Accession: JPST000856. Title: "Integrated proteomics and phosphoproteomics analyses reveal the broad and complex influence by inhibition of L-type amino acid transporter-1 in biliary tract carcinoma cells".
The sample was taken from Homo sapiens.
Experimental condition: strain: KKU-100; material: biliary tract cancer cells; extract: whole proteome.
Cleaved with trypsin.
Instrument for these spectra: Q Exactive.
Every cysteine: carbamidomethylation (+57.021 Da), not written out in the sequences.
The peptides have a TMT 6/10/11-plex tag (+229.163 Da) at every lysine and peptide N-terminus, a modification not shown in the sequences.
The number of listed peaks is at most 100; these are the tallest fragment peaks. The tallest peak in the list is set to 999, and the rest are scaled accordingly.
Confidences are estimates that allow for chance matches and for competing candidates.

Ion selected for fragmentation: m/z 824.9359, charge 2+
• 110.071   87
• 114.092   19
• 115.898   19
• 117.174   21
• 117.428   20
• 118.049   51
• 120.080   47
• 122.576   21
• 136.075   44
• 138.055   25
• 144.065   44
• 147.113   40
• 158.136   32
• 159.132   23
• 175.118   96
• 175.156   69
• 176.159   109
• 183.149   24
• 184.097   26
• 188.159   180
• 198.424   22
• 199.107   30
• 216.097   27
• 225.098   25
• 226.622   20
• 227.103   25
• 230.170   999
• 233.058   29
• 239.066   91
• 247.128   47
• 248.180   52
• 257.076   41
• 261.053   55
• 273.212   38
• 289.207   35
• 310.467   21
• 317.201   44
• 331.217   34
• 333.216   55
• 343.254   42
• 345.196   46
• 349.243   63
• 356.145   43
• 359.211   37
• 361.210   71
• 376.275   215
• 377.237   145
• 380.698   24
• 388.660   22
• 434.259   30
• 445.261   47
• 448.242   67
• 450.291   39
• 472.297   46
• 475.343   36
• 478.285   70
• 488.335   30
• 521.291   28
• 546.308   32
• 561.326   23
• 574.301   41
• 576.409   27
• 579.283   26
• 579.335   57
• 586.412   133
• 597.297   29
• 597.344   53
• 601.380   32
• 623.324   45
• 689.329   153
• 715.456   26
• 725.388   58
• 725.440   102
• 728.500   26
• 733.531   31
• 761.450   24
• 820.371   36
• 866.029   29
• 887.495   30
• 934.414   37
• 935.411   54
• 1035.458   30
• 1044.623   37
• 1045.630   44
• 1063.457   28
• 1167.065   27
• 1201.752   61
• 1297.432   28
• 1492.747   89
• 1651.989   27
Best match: SQEDMNEPLK
Conf.: 99%
Modifications: only the fixed ones
Elemental formula: C64[13C]8H119N15[15N]2O24S
Error: +1.7 ppm
Explained intensity: 35%
Bonds covered: 8 of 9
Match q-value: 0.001
From protein: CLIP-associating protein 2 (CLASP2, O75122)
Protein's organism: Homo sapiens
Neutral mass: 1647.857 Da
Order not fixed by the main ion series: P8-L9
Interpreted peaks: 230.17 (cleaved tag) | 376.28 (y1+) | 689.33 (b4+) | 586.41 (y3+) | 445.26 (b2+) | 317.20 (b1+) | 574.30 (b3+) | 934.41 (b6+) | 820.37 (b5+) | 289.21 (a1+) | 546.31 (a3+) | 1035.46 (a7+) | 1063.46 (b7+) | 715.46 (y4+)